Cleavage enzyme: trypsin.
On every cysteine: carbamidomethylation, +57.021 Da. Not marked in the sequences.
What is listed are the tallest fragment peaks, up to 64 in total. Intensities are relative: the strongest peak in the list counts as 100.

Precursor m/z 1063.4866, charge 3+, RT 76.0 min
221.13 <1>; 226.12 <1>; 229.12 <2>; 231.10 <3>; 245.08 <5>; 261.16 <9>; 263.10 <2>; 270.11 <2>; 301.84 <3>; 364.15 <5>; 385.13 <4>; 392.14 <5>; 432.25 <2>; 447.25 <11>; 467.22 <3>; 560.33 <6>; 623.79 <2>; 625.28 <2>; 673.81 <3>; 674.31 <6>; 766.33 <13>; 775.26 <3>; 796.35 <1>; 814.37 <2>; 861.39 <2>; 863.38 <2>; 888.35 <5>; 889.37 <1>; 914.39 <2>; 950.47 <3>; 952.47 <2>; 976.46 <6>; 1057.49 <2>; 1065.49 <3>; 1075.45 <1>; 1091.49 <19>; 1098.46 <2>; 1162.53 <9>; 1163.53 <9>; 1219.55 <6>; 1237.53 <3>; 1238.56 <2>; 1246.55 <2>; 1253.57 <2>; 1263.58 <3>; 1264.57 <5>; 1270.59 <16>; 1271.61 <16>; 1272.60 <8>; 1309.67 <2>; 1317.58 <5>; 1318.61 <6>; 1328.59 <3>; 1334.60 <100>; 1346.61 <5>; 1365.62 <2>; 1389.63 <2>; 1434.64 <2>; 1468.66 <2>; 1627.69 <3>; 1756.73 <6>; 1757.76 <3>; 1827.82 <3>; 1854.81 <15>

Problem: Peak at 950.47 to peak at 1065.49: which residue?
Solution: They sit 115.02 apart, and that matches aspartate (D) (residue mass 115.03).

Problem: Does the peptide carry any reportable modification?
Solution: Yes. To be listed: oxidation on M22.

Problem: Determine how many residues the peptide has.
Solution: A total of 29 residues.

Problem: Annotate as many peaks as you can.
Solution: {"y2 +NK": 261.16, "y4 +SV": 447.25, "y5 +L": 560.33, "y8 +M[+15.9949]GW": 950.47, "y9 +D": 1065.49, "y11 +GD": 1237.53, "y12 +P": 1334.60, "y21++": 1163.53, "b2 +VE": 229.12, "b4 +TH": 467.22, "b7 +PSD": 766.33, "b8 +P": 863.38, "b9 +L": 976.46, "b10 +D": 1091.49, "b11 +A": 1162.53, "b12 +T": 1263.58, "b17": 1854.81, "y11-H2O": 1219.55, "y12-CH4SO": 1270.59, "y12-NH3": 1317.58, "y20-NH3++": 1098.46, "b13-H2O": 1346.61, "b13-H2O++": 673.81, "prec-H2O+++": 1057.49, "internal ET": 231.10, "internal DE": 245.08, "internal FD": 263.10, "internal PGD": 270.11, "internal TFD": 364.15, "internal PGDD": 385.13, "internal FDE": 392.14, "internal PSDPLD": 625.28}

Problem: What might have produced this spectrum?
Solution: VETHPSDPLDATTFDEVPGDDM[+15.9949]GWLSVNK [99%]